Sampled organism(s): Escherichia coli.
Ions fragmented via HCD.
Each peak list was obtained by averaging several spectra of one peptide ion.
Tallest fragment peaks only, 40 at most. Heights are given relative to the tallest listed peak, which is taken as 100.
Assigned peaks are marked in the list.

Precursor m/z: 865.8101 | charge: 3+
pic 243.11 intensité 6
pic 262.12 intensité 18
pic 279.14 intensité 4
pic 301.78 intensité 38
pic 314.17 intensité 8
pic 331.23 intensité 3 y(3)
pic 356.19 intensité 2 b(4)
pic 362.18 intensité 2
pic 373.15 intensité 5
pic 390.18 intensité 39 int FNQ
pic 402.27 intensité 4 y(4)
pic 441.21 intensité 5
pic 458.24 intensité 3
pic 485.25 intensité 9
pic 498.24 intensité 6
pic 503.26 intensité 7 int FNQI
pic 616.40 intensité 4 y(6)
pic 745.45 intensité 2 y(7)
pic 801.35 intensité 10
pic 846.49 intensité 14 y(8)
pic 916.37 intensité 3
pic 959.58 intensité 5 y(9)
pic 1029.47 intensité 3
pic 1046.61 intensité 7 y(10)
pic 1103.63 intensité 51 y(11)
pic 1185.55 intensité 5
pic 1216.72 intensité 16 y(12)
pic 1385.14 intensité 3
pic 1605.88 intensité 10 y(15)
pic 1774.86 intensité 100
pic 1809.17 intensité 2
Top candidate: GIANS(ph)ILIKFNQIGSLTETLAAIK (confidence 90%)
Molecular formula: C114H196N29O37P
Monoisotopic mass: 2594.4085 Da
Matched intensity: 41%
Bonds covered: 11 of 23
Protein: Enolase (eno, P0A6P9)
Location: 334-357
Organism: Escherichia coli
Residues the ladder does not order: G1-N4, S5-K9, F10-Q12, T19-L20, A22-K24